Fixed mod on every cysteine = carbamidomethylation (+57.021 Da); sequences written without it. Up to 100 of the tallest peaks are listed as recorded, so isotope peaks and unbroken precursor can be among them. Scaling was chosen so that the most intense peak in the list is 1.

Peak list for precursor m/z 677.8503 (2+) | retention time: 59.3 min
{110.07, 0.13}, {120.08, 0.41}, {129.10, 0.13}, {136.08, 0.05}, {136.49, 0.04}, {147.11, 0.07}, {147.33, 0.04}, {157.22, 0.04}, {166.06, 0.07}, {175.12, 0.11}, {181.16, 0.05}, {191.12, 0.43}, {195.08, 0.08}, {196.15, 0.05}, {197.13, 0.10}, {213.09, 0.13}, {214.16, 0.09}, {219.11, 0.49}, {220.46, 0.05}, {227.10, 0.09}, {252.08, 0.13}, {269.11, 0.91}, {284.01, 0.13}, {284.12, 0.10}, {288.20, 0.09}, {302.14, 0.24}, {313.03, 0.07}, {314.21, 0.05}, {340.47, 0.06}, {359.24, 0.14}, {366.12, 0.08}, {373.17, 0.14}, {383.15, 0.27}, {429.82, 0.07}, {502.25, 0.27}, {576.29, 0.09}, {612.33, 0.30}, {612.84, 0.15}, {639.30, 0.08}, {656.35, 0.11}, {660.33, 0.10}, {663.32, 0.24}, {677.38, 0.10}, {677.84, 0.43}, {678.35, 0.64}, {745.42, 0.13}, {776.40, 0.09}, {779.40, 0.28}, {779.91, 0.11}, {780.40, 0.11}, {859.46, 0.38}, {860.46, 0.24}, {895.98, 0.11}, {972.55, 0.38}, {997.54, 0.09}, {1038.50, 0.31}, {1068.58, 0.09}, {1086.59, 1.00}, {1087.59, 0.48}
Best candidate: MHNLNSALDALR 99%
Elemental formula: C56H95N19O18S
Calculated mass: 1353.6823 Da
Precursor error: +2.8 ppm
Backbone bonds with an ion: 8 of 11
Neutral mass: 1353.686 Da
Matched peaks: 175.12 y1; 288.20 y2; 359.24 y3; 745.42 y7; 859.46 y8; 972.55 y9; 1086.59 y10; 612.33 y11++; 269.11 b2; 383.15 b3; 1068.58 y10-H2O; 366.12 b3-NH3; 110.07 imm(H); 612.84 y11++ 13C; 1087.59 y10 13C

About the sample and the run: organism=Homo sapiens. Cleavage enzyme: trypsin. The experiment used HCD for fragmentation.